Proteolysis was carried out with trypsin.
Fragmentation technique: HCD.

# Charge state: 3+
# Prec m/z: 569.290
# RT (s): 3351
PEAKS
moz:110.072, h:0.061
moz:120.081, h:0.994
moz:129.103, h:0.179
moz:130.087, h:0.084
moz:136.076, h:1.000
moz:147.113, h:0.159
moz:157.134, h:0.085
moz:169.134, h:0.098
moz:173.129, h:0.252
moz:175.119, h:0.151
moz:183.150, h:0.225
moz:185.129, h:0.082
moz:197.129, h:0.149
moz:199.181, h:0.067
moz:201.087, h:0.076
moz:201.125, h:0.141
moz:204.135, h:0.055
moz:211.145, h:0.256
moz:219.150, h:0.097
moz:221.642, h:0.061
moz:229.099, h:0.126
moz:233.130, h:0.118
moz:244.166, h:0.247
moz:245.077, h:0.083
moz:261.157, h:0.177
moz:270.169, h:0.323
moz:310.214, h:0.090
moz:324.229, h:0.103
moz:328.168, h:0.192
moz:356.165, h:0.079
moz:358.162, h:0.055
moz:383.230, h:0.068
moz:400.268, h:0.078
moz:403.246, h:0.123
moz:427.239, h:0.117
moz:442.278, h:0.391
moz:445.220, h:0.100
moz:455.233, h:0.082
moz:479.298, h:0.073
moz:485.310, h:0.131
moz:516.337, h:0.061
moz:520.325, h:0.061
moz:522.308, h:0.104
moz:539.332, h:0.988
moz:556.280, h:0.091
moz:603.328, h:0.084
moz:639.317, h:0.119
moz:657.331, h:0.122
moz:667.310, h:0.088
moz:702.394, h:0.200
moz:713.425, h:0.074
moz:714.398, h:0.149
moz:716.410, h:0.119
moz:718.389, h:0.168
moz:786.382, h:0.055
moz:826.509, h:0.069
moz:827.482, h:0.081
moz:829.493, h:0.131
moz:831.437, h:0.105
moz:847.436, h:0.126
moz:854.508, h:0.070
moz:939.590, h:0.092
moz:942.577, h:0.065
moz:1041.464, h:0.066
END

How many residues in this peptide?
Residue count: 15.

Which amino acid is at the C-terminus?
R = arginine.

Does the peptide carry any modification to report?
No.

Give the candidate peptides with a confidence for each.
PMVVETFAEYPPLGR
Probability correct: 99%

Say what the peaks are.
{"120.08": "imm F", "136.08": "imm Y", "175.12": "y(1)", "183.15": "internal PL-CO", "201.09": "internal AE", "211.15": "internal PL", "221.64": "y(4)++", "229.10": "b(2)", "270.17": "y(5)++", "328.17": "b(3)", "427.24": "b(4)", "442.28": "y(4)", "522.31": "y(5)-NH3", "539.33": "y(5)", "556.28": "b(5)", "639.32": "b(6)-H2O", "657.33": "b(6)", "702.39": "y(6)", "786.38": "b(7)-H2O", "831.44": "y(7)"}